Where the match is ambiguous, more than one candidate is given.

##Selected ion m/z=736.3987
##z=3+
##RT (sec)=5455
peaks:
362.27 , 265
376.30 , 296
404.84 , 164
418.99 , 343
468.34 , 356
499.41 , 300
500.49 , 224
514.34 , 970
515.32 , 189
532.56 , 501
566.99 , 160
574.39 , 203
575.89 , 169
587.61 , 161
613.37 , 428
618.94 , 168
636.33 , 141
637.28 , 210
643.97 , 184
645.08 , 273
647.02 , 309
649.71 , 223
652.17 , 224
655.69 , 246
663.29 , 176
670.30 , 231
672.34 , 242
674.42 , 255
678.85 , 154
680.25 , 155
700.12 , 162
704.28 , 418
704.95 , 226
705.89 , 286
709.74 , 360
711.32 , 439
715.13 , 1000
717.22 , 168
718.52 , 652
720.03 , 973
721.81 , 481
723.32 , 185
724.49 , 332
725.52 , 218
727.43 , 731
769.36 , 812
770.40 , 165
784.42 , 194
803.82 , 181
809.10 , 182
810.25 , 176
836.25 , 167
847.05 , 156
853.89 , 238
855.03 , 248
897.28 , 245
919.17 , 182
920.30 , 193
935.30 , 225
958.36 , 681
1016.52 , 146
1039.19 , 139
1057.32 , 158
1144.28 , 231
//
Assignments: y6 (672.34); y7 (769.36); y11^2 (637.28); b4 (723.32); b4^2 (362.27); b5^2 (418.99); b7^2 (532.56); b8^2 (575.89); b10^2 (720.03); b8-18^2 (566.99); b9-18^2 (647.02); y4-18 or b6^2 (468.34); y7 13C (770.40)
Possible sequences:
  (tmt)-QIHDIVQSC(cam)QPGEVVIR [0.99]
Modified residues: a TMT 6/10/11-plex tag on the N-terminus and carbamidomethylation on C9; Cleavages seen: 7 of 16; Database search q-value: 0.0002; Source protein: HMG domain-containing protein 3 (HMGXB3, Q12766); Protein positions: 1247-1263

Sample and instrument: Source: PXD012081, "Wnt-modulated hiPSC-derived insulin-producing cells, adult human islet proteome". The sample originates from Homo sapiens. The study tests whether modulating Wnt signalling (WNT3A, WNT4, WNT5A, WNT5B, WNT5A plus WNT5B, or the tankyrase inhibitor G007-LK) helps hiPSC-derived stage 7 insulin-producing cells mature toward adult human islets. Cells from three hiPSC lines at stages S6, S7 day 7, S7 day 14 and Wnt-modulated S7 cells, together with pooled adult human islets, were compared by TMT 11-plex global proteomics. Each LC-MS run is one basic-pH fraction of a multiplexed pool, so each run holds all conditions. Recorded for this sample: run type: fraction series; material: hiPSC-derived pancreatic endocrine cells and adult pancreatic islets (mixed in TMT pool); extract: basic pH reversed-phase peptide fraction. The peptides result from digestion with trypsin. Peptides were fragmented with CID and the spectra were recorded on Orbitrap Fusion. Fragment tolerance: 0.5 m/z.